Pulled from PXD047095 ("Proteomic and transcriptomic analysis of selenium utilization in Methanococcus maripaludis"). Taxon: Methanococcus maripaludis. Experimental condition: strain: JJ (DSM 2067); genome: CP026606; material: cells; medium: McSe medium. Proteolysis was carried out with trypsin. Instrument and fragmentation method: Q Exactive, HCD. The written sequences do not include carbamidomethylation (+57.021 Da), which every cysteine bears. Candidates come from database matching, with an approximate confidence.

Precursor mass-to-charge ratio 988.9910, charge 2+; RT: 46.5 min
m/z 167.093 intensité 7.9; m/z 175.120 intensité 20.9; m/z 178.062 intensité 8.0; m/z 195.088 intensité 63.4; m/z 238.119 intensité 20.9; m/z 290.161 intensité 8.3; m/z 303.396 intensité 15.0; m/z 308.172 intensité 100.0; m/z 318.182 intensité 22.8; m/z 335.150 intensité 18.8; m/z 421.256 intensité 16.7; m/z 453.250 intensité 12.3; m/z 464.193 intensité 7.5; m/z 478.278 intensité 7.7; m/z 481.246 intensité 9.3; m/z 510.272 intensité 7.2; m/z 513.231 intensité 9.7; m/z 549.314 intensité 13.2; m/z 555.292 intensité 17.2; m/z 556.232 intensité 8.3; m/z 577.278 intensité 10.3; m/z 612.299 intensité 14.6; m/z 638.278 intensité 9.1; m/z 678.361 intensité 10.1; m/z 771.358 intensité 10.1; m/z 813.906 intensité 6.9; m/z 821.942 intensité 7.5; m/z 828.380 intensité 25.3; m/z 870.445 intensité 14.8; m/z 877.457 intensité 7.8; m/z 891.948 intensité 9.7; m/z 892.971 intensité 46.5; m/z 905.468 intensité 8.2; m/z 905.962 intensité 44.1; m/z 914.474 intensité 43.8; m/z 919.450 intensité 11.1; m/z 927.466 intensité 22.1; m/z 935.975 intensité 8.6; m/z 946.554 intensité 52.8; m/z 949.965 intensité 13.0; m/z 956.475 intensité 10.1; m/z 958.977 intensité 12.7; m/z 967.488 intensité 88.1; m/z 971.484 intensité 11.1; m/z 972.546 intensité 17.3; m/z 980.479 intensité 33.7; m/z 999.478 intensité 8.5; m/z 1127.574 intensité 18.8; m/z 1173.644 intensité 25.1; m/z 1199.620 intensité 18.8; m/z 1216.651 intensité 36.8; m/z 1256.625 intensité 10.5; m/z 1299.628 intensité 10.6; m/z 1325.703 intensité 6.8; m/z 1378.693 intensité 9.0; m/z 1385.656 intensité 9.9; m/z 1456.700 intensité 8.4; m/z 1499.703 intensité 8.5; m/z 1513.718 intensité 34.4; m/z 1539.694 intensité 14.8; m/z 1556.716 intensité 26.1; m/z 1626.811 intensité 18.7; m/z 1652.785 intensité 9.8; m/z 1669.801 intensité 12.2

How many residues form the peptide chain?
Peptide length = 17 residues.

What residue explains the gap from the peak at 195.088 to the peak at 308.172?
Observed difference: 113.084. Matching residue: leucine or isoleucine (L/I). Residue mass: 113.084.

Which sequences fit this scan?
GHLIGAESNVK[Succinyl]GHLECR - 0.90

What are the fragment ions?
m/z 308.172: b3
m/z 195.088: b2
m/z 980.479: precursor-NH3^2
m/z 1556.716: y13
m/z 175.120: y1
m/z 335.150: y2
m/z 421.256: b4
m/z 1539.694: y13-NH3
m/z 549.314: b6
m/z 1669.801: y14
m/z 1299.628: y10
m/z 577.278: y4
m/z 771.358: y6
m/z 678.361: b7
m/z 1652.785: y14-NH3
m/z 891.948: y15^2
m/z 481.246: b10-NH3^2
m/z 1499.703: y12
m/z 999.478: y7
m/z 290.161: b3-H2O
m/z 167.093: a2
m/z 478.278: b5
m/z 464.193: y3

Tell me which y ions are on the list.
y1, y2, y3, y4, y6, y7, y10, y12, y13, y14 and y15.

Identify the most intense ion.
At m/z 308.172 the ion is b3, which denotes the first 3 residues (GHL), charge 1+.

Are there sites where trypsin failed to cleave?
None present.